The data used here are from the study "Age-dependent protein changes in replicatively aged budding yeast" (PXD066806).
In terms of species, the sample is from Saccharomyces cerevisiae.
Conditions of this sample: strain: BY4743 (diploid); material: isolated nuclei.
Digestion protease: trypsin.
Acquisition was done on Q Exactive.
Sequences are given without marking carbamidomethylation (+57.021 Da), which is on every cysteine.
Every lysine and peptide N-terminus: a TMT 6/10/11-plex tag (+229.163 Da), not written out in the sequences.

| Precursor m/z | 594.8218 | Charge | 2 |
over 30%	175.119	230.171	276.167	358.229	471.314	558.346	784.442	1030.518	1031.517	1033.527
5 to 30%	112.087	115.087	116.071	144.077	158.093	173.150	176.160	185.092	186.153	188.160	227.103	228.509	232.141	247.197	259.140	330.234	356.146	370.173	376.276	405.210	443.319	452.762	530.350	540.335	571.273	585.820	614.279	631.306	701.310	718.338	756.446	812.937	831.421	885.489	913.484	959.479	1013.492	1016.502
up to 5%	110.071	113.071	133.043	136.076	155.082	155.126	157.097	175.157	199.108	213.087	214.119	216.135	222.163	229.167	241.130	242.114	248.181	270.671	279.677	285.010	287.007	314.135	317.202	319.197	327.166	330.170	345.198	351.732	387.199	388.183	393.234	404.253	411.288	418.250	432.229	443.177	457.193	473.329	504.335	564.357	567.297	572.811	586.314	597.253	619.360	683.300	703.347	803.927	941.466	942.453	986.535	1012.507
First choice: QISPEETR (0.99)
PTMs: only the fixed ones
Calculated mass: 1187.6349 Da
Cleavages seen: 6 of 7
From protein: Squalene epoxidase ERG1 (ERG1, P32476)
Location: 262-269
Species: Saccharomyces cerevisiae
Precursor neutral mass: 1187.629 Da
Residues the ladder does not order: P4-E5
Assigned peaks: imm R-NH3 (112.087), internal-SP-CO (157.097), y1-NH3 (158.093), y1 (175.119), internal-SP (185.092), internal-PE-CO (199.108), internal-PE (227.103), tag ion (230.171), y2-NH3 (259.140), y2 (276.167), internal-SPE (314.135), a1 (330.234), internal-PEE (356.146), b1 (358.229), y3-H2O (387.199), y3-NH3 (388.183), y3 (405.210), internal-SPEE (443.177), a2 (443.319), internal-PEET (457.193), b2 (471.314), a3 (530.350), b3-H2O (540.335), b3 (558.346), precursor-H2O++ (585.820), precursor-NH3++ (586.314), y5-NH3 (614.279), y5 (631.306), y6-NH3 (701.310), y6 (718.338), a5 (756.446), b5 (784.442), y7 (831.421), a6 (885.489), b6 (913.484)